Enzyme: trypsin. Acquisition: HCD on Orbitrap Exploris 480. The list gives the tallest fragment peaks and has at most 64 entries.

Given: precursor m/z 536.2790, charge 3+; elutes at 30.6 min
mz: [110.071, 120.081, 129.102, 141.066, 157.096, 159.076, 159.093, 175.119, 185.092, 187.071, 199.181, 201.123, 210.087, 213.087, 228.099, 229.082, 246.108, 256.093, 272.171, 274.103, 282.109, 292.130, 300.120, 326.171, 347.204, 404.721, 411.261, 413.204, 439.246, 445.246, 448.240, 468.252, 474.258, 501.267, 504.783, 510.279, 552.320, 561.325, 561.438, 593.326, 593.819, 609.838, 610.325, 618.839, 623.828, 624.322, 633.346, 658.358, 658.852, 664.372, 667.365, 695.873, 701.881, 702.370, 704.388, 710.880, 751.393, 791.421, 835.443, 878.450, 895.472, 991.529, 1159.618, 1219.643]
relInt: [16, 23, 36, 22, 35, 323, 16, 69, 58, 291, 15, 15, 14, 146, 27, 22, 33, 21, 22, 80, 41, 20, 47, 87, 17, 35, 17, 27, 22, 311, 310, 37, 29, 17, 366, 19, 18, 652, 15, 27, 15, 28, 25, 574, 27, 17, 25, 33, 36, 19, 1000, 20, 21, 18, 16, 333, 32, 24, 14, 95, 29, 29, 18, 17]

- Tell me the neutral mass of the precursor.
  The m/z less the proton mass (1.00728), all multiplied by 3, is 1605.815 Da.

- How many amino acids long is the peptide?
  It contains 15 residues.

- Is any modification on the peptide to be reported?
  No, none.

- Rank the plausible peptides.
  DASPDLISSAFRTAR
Posterior probability: 0.99

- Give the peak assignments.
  {"120.081": "immonium F", "157.096": "internal SP-CO", "159.076": "a2", "175.119": "y1", "185.092": "internal SP", "187.071": "b2", "201.123": "internal IS", "213.087": "internal PD", "246.108": "a3", "256.093": "b3-H2O", "274.103": "b3", "282.109": "internal SPD-H2O", "300.120": "internal SPD", "326.171": "internal PDL", "347.204": "y3", "404.721": "y7++", "413.204": "internal SPDL", "445.246": "y12+++", "448.240": "y8++", "474.258": "y13+++", "504.783": "y9++", "552.320": "y10-H2O++", "561.325": "y10++", "609.838": "y11-H2O++", "610.325": "y11-NH3++", "618.839": "y11++", "633.346": "y5-NH3", "658.358": "y12-H2O++", "658.852": "y12-NH3++", "667.365": "y12++", "701.881": "y13-H2O++", "702.370": "y13-NH3++", "704.388": "y6-NH3", "710.880": "y13++", "791.421": "y7-NH3", "878.450": "y8-NH3", "895.472": "y8", "991.529": "y9-NH3", "1219.643": "y11-NH3"}